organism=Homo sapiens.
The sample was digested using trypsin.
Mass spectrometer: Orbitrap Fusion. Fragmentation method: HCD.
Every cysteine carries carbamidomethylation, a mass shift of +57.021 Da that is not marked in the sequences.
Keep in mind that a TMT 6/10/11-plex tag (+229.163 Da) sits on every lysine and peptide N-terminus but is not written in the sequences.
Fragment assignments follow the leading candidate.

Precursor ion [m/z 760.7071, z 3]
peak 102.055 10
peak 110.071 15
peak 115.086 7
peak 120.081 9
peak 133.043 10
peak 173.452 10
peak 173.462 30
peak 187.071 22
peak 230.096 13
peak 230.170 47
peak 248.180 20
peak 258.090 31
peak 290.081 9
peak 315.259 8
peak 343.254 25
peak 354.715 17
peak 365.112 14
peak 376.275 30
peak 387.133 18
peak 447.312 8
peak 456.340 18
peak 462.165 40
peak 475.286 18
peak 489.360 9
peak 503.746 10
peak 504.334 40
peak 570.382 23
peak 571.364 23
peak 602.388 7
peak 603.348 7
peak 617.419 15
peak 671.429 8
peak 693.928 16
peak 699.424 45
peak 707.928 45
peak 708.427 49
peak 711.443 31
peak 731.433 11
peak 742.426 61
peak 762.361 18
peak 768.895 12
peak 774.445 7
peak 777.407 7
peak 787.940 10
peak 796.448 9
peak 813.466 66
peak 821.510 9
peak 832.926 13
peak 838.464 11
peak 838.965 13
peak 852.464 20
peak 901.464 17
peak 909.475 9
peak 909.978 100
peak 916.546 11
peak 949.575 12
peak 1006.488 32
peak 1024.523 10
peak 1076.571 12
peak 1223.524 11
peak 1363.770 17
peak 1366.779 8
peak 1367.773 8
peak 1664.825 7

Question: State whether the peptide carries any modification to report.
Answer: Modifications to report: none.

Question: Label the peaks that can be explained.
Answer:
y3+	365.11
y4+	462.17
y8+	1223.52
b1+	343.25
b2+	456.34
b3+	570.38
b4+	699.42
b5+	813.47
b8++	707.93
b9++	787.94
b10++	852.46
b11++	909.98
y2-H2O+	187.07
b5-NH3+	796.45
b11-NH3++	901.46
a1+	315.26
a4+	671.43
internal-PCE	387.13
internal-PFK	602.39
internal-KCED	762.36
internal-PFKCED	1006.49
immonium E	102.06
immonium F	120.08
immonium C(cam)	133.04
intact tag	230.17
b8++ M+1	708.43

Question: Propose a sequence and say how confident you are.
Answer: LLNENPFKCEDPCEG (confidence 0.99)

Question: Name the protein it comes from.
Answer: A-kinase anchor protein 4 (AKAP4, Q5JQC9), residues 637 to 651.